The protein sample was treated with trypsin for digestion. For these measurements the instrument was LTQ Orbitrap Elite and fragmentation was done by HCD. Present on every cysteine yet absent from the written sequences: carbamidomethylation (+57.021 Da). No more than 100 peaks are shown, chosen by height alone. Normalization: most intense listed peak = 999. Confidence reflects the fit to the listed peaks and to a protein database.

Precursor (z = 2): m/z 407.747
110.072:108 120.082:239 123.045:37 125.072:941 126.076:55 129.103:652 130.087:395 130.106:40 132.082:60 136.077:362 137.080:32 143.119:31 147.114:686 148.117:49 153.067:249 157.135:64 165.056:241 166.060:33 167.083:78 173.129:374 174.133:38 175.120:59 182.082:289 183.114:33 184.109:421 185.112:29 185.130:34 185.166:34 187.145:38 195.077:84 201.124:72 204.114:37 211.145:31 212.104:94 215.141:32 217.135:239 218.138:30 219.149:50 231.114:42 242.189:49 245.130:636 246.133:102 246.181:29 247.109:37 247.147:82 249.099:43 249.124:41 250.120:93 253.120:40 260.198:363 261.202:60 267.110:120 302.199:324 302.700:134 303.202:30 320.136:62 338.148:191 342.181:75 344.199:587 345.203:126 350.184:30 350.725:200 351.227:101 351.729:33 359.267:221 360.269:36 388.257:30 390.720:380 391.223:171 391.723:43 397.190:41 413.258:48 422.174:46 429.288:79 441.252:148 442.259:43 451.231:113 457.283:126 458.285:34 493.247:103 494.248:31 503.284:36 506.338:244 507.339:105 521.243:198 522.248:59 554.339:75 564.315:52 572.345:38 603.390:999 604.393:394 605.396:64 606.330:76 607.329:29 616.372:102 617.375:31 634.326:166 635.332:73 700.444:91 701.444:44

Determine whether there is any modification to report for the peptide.
No.

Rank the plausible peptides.
NPPFVLK - 0.99

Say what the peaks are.
120.08 → immonium F
129.10 → y1-H2O
130.09 → y1-NH3
130.11 → y1-H2O 13C
147.11 → y1
148.12 → y1 13C
184.11 → a2
185.11 → a2 13C
195.08 → b2-NH3
212.10 → b2
242.19 → y2-H2O
260.20 → y2
261.20 → y2 13C
302.20 → y5 2+
302.70 → y5 2+ 13C
303.20 → y5 2+ 13C2
342.18 → int(PPF)
344.20 → int(PFV)
345.20 → int(PFV) 13C
350.73 → y6 2+
351.23 → y6 2+ 13C
351.73 → y6 2+ 13C2
359.27 → y3
360.27 → y3 13C
441.25 → int(PPFV)
442.26 → int(PPFV) 13C
457.28 → int(PFVL)
458.29 → int(PFVL) 13C
506.34 → y4
507.34 → y4 13C
554.34 → int(PPFVL)
603.39 → y5
604.39 → y5 13C
605.40 → y5 13C2
700.44 → y6
701.44 → y6 13C

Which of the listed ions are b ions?
b2.

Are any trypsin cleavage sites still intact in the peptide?
Zero.

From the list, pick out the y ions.
y1, y2, y3, y4, y5 and y6.

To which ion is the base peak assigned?
The peak at m/z 603.390 belongs to y5, i.e. the last 5 residues (PFVLK), charge 1+.